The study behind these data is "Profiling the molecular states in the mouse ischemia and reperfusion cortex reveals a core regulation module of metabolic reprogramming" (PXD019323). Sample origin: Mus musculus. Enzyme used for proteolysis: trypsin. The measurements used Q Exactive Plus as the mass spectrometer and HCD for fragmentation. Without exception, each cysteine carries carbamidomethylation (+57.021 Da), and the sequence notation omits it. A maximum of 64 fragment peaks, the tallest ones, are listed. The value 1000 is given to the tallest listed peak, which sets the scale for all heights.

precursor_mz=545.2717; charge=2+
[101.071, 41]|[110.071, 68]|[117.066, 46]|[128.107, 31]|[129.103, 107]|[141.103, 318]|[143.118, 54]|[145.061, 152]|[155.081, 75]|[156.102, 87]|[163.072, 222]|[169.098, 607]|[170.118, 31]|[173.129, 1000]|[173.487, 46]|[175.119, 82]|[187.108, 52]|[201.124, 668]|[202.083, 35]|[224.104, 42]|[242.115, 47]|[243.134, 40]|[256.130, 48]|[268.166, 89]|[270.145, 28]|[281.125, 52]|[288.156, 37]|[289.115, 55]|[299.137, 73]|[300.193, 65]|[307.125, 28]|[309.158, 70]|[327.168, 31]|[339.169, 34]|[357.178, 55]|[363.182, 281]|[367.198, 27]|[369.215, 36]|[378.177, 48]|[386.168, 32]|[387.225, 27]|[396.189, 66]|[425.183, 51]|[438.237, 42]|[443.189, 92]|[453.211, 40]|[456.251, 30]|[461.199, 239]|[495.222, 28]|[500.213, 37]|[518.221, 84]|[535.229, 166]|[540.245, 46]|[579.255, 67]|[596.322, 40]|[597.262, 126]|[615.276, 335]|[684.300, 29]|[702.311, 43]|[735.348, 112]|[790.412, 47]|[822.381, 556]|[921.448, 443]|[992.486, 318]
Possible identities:
1) PAVSK(+72.02)GDGMR (confidence 90%)
Theoretical neutral mass: 1088.5284 Da | Precursor error: +0.4 ppm | Explained intensity: 38% | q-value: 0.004 | Measured neutral mass: 1088.529 Da | Order not fixed by the main ion series: G6-D7, G8-M9
Fragment matches:
141.10: a(2)
169.10: b(2)
175.12: y(1)
268.17: b(3)
363.18: y(3)
369.22: internal-VSK(+72.02)-H2O
387.23: internal-VSK(+72.02)
535.23: y(5)
735.35: y(6)
822.38: y(7)
921.45: y(8)
992.49: y(9)